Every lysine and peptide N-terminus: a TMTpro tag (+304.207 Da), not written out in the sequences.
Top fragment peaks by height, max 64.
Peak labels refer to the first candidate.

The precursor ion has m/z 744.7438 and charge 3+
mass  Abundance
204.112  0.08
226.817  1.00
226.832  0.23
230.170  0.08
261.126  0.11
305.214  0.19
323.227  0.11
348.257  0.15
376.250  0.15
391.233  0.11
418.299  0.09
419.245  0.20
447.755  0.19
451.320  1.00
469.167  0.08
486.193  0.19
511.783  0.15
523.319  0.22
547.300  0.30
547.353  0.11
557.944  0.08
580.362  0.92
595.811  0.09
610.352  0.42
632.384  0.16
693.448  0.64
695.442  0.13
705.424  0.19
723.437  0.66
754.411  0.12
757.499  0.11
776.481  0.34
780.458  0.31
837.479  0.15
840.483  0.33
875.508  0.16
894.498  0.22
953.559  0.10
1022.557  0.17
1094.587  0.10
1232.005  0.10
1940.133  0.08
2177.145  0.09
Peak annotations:
- y(1), 451.320
- y(2), 580.362
- y(3), 693.448
- y(4), 840.483
- y(5), 953.559
- b(1), 376.250
- b(2), 523.319
- b(3), 610.352
- b(4), 723.437
- b(5), 780.458
- b(6), 837.479
- b(7), 894.498
- b(8), 1022.557
- y(4)-CH4SO, 776.481
- b(4)-H2O, 705.424
- a(1), 348.257
- a(4), 695.442
- internal-LM(ox), 261.126
- intact tag, 305.214
Top hit: AFSIGGGQADALM(ox)LEK (0.99)
Modified residues: oxidation on M13; Chemical formula: C86[13C]14H164N20[15N]4O30S; Bonds covered: 13 of 15; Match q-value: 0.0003; Observed mass: 2231.210 Da

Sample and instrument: Enzyme used for proteolysis: trypsin. MS used: Orbitrap Fusion Lumos.